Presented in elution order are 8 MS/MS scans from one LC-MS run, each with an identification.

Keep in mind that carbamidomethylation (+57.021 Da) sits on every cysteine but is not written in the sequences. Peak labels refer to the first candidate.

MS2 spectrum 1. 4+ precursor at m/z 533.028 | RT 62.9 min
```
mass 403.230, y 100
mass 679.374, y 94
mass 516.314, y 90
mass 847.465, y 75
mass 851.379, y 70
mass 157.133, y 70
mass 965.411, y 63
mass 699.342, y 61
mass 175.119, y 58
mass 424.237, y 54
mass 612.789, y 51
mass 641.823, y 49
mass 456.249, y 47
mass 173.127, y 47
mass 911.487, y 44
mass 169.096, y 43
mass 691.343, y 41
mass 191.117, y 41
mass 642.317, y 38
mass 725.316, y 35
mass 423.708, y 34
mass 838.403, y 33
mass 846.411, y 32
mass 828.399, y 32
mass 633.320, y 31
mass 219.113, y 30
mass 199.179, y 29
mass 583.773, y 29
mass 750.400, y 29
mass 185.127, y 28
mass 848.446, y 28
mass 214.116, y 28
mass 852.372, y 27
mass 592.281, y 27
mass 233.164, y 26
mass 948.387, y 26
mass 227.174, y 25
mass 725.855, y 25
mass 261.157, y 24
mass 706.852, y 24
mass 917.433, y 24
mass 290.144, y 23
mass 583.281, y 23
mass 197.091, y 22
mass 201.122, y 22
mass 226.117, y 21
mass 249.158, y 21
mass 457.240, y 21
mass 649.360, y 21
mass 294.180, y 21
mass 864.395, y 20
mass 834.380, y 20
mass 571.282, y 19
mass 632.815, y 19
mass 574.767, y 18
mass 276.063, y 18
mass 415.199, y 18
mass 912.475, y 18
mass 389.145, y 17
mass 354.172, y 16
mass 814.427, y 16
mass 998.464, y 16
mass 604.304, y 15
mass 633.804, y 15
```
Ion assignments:
y1 +R 175.119
y2 +D 290.144
y3 +L 403.230
y4 +L 516.314
y5 +Y 679.374
y7 +PA 847.465
y7^2 424.237
b11^2 592.281
b12^2 +V 641.823
b3-17 354.172
b11-18^2 583.281
b11-17^2 583.773
b12-18^2 632.815
b17-18^2 911.487
Best match: QKNDDKTPQGAVPAYLLDR [90%]

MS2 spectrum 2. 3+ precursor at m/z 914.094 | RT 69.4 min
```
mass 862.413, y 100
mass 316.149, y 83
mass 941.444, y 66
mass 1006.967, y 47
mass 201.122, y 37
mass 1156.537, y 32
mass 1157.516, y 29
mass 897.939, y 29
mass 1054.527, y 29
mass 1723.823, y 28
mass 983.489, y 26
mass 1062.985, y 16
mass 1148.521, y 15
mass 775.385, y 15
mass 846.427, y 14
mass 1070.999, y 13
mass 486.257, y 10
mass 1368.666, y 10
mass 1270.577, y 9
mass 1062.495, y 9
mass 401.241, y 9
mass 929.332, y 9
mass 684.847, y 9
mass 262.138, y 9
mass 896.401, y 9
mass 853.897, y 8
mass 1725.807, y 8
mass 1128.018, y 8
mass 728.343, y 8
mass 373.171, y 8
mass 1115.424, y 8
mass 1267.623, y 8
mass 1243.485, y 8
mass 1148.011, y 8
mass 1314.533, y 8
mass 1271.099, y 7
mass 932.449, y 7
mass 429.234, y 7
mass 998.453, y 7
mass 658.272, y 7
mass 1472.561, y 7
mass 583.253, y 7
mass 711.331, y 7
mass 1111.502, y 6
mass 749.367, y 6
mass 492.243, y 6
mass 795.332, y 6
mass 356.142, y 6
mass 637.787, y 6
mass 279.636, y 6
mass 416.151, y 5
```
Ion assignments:
y2 +DK 262.138
y7 775.385
y8 +A 846.427
y9 +H 983.489
y9^2 492.243
y10 +A 1054.527
y12 +NV 1267.623
y13 +T 1368.666
y13^2 684.847
y14^2 +E 749.367
y16 +PE 1723.823
y16^2 862.413
y17^2 +A 897.939
y18^2 +S 941.444
y19^2 +M 1006.967
y20^2 +Q 1070.999
y21^2 +N 1128.018
y22^2 +G 1156.537
y24^2 +DI 1270.577
b2 +SL 201.122
b3 +D 316.149
b4 +I 429.234
b5 +G 486.257
b7 +NQ 728.343
y16-17^2 853.897
y18-18^2 932.449
y19-17^2 998.453
y20-17^2 1062.495
y22-17^2 1148.011
b7-17 711.331
a4 401.241
int. PEE 356.142
y22-17^2+i 1148.521
Best match: SLDIGNQMSAPEETNVAHAGSQQIDK [99%]

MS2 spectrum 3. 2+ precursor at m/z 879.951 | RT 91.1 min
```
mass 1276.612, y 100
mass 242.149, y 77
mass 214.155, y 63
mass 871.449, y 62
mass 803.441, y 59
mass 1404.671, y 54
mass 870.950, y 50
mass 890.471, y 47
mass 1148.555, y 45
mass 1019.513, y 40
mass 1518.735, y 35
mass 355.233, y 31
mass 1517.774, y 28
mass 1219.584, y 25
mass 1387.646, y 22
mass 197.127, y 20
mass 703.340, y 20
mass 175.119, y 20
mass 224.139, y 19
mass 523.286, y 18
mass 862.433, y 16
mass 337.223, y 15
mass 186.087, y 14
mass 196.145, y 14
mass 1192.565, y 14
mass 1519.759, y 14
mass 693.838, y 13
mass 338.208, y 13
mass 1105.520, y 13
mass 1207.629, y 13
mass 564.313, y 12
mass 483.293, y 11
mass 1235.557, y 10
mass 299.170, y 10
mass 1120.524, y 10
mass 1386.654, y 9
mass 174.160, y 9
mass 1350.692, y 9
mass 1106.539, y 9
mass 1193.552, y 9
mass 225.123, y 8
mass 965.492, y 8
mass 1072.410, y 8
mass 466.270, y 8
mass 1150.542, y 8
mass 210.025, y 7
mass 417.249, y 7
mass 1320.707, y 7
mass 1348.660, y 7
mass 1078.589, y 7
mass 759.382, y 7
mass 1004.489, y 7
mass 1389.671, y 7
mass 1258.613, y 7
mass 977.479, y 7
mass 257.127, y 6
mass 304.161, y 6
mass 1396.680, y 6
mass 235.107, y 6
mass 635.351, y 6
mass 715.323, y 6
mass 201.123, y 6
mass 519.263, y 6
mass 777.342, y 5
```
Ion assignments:
y1 +R 175.119
y2 +E 304.161
y3 +L 417.249
y4 +F 564.313
y5 +A 635.351
y7 +PA 803.441
y8 +S 890.471
y9 +E 1019.513
y10 +E 1148.555
y11 +A 1219.584
y12 +G 1276.612
y13 +Q 1404.671
y14^2 +I 759.382
b2 +QI 242.149
b3 +I 355.233
b4 +Q 483.293
y12-18 1258.613
y13-18 1386.654
y13-17 1387.646
y13-18^2 693.838
b2-18 224.139
b2-17 225.123
b3-18 337.223
b3-17 338.208
b4-17 466.270
b5-17 523.286
b11-18 1106.539
a2 214.155
precursor-18^2 870.950
precursor-17^2 871.449
int. QG 186.087
int. IQG 299.170
Best match: QIIQGAEESPAAFLER [99%]

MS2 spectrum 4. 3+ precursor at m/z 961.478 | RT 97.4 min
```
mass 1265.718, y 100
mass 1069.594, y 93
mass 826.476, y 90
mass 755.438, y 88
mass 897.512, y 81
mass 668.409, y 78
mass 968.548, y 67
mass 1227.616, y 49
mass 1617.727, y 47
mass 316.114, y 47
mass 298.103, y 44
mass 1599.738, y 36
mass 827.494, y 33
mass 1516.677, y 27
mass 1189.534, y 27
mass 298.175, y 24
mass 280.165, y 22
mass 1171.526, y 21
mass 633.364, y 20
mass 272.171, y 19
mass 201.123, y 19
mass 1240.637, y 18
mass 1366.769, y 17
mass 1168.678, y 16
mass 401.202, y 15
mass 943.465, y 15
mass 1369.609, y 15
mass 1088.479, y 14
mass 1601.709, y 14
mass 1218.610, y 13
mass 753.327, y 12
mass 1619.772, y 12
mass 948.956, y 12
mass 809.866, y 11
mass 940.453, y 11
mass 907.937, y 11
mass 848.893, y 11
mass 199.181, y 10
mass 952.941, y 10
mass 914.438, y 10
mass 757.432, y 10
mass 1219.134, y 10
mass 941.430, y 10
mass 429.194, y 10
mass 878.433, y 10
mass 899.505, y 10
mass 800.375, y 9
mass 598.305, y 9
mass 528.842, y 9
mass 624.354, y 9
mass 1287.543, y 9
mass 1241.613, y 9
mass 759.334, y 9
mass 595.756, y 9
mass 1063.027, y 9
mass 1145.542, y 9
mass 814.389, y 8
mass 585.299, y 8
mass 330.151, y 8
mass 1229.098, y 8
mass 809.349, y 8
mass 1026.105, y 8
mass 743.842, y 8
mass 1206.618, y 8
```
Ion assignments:
y2 +PR 272.171
y6 668.409
y7 +S 755.438
y8 +A 826.476
y9 +A 897.512
y10 +A 968.548
y11 +T 1069.594
y12 +V 1168.678
y13 +P 1265.718
y13^2 633.364
y14 +T 1366.769
y15^2 +F 757.432
y25^2 1227.616
b3 +EAD 316.114
b4 +L 429.194
b14 1369.609
b15 +F 1516.677
b16 +T 1617.727
b16^2 809.349
y13-18^2 624.354
y25-18^2 1218.610
y25-17^2 1219.134
b3-18 298.103
b16-18 1599.738
b17-18^2 848.893
b19-18^2 948.956
a4 401.202
int. VT 201.123
int. TPV-18 280.165
int. TPV 298.175
int. PMT 330.151
Best match: EADLPMTAASHSSAFTPVTAAASPVSLPR [90%]

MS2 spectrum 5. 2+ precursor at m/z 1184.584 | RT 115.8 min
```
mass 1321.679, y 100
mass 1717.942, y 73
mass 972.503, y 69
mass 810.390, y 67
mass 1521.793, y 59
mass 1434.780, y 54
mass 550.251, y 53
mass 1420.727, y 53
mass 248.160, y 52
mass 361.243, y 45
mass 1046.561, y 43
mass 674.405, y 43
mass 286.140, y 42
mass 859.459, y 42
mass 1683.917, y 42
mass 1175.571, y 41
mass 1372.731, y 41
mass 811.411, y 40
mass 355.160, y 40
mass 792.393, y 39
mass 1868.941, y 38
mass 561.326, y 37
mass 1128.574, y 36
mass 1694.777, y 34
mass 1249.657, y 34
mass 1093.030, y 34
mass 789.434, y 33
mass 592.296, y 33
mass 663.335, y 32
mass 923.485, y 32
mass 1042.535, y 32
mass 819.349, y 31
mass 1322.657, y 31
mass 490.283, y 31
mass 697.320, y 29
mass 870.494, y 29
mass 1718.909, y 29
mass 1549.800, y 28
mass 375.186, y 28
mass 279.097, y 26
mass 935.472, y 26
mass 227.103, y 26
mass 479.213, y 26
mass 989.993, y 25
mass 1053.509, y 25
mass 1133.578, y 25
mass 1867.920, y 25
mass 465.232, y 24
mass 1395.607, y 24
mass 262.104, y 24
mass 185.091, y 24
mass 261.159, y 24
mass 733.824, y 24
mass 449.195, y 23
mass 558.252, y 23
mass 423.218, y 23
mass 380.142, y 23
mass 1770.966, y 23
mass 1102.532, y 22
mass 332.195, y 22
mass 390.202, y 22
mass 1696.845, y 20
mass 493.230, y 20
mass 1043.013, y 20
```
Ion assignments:
y2 +TK 248.160
y3 +L 361.243
y4 +E 490.283
y5 +A 561.326
y6 +L 674.405
y7 +D 789.434
y11 1249.657
y13 +GK 1434.780
y14 +D 1549.800
y17 +GNF 1867.920
b2 +[+42.0106]-AA 185.091
b3 +T 286.140
b6 +SQG 558.252
b8 +NF 819.349
b13 1395.607
b14^2 +A 733.824
b16 +LD 1694.777
y18-17^2 989.993
b4-18 355.160
b21-18^2 1102.532
precursor-18^2 1175.571
Best match: [+42.0106]-AATSQGNFDGKFEALDLAELTK [99%]

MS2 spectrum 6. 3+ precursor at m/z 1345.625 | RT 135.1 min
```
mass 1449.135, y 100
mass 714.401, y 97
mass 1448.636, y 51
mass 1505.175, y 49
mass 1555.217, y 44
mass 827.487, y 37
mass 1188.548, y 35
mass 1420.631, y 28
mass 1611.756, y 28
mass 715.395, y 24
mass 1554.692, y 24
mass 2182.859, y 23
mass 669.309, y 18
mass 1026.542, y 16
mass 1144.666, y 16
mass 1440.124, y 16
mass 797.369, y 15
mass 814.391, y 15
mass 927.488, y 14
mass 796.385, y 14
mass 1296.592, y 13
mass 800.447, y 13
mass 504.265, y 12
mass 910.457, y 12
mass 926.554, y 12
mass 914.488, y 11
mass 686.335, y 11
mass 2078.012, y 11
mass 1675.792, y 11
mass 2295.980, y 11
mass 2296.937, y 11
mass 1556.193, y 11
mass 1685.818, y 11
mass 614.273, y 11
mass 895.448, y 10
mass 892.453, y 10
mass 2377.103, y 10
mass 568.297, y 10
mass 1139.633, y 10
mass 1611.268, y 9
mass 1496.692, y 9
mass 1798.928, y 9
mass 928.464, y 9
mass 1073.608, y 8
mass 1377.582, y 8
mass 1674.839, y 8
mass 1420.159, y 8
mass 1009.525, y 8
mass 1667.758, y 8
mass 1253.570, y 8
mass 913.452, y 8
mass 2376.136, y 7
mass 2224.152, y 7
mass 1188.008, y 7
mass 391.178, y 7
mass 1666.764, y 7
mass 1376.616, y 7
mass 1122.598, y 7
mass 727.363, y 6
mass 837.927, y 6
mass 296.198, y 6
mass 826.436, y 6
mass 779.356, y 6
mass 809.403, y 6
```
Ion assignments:
y3 +EDK 391.178
y4 +L 504.265
y6 +PL 714.401
y7 +L 827.487
y8 +V 926.554
y9 +F 1073.608
y10 +A 1144.666
y14 1674.839
y14^2 837.927
y20 2376.136
y20^2 1188.548
y22^2 +SE 1296.592
y23^2 +C 1376.616
y25^2 +GS 1448.636
y26^2 +I 1505.175
y27^2 +V 1554.692
y28^2 +L 1611.268
b6 686.335
b7 +Q 814.391
b8 +L 927.488
b9 +V 1026.542
b10 +I 1139.633
y25-17^2 1440.124
y26-17^2 1496.692
y29-17^2 1666.764
b3-18 296.198
b6-17 669.309
b7-18 796.385
b7-17 797.369
b8-17 910.457
b9-17 1009.525
b10-17 1122.598
int. PLLED 568.297
y25^2+i 1449.135
y28^2+i 1611.756
Best match: ISIENEQLVIGSCSEPSDSWEHDYDAFVLPLLEDK [90%]

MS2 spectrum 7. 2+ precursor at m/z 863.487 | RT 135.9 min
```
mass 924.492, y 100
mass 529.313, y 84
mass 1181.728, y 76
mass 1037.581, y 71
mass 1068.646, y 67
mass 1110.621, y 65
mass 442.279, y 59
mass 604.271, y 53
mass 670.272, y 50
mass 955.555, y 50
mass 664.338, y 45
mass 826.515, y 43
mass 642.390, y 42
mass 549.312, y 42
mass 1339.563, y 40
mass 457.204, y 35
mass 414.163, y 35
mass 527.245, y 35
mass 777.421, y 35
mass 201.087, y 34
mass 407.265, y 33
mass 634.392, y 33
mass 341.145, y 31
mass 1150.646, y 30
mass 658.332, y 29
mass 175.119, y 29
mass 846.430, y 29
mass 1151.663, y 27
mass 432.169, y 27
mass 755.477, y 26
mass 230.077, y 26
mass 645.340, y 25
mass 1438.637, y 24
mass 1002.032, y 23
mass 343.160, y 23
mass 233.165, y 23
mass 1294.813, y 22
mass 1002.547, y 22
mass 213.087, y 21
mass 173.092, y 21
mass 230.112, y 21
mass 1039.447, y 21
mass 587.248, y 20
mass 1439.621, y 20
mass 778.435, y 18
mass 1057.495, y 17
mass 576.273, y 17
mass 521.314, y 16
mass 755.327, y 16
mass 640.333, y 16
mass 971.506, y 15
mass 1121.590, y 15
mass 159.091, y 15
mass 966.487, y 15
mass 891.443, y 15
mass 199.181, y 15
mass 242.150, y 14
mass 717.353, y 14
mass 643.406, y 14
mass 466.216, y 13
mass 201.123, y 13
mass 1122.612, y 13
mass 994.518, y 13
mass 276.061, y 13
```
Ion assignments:
y1 +R 175.119
y4 +PGL 442.279
y5 +S 529.313
y6 +I 642.390
y7 +L 755.477
y8 +A 826.515
y9 +E 955.555
y10 +L 1068.646
y11 +L 1181.728
y12 +L 1294.813
b4 432.169
b6 +LL 658.332
b9 +LEA 971.506
b4-18 414.163
b5-18 527.245
b6-18 640.333
Best match: DSQTLLLEALISPGLR [99%]

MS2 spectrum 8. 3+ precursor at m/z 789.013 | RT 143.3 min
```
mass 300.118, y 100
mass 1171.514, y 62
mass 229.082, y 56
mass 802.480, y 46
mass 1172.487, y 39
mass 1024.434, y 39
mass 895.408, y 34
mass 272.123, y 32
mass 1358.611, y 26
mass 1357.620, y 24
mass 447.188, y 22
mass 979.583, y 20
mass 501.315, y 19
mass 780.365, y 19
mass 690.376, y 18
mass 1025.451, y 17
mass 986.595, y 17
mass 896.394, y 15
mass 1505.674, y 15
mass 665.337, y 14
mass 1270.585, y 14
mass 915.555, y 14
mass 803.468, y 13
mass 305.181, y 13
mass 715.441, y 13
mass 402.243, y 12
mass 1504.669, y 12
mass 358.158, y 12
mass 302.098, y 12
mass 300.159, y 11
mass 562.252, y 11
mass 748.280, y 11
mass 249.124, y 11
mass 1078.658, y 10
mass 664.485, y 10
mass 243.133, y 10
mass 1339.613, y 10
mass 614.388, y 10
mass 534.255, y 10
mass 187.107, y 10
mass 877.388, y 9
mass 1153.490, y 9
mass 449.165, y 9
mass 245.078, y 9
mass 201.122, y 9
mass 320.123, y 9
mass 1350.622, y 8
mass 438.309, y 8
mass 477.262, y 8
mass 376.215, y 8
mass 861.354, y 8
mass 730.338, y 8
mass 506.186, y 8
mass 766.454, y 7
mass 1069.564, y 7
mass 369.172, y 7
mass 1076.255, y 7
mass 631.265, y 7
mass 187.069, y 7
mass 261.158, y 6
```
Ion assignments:
y3 +GTK 305.181
y4 +A 376.215
y5 +T 477.262
y7 +ST 665.337
y8 +D 780.365
y9 +D 895.408
y10 +E 1024.434
y11 +F 1171.514
y12 +V 1270.585
y13 +S 1357.620
y14 +F 1504.669
b2 +[+42.0106]-AD 229.082
b3 +A 300.118
b4 +F 447.188
b7 +GDE 748.280
b8 +L 861.354
y9-18 877.388
y11-18 1153.490
y13-18 1339.613
a3 272.123
int. DA 187.069
int. SV 187.107
int. EL 243.133
int. DE 245.078
int. LF 261.158
int. GDE 302.098
int. FGD 320.123
int. DEL 358.158
int. FGDE 449.165
y14+i 1505.674
Best match: [+42.0106]-ADAFGDELFSVFEDDSTTAGTK [99%]
Further peaks fit a co-eluting peptide: KPLVIIAEDVDGEALSTLVLNR (3+, m/z 789.11): y3 402.243, b4 438.309, y4 501.315, y6 715.441, y7 802.480, y8 915.555, b9 979.583, y9 986.595

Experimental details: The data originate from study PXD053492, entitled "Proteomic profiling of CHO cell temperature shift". Sample source (organism): Cricetulus griseus. Conditions of this sample: strain: CHO-K1 (monoclonal antibody producing); material: cells; medium: SFM-II; treatment: temperature shift to 31 °C. The enzyme used for digestion was trypsin. Instrument and fragmentation method: Orbitrap Eclipse, HCD.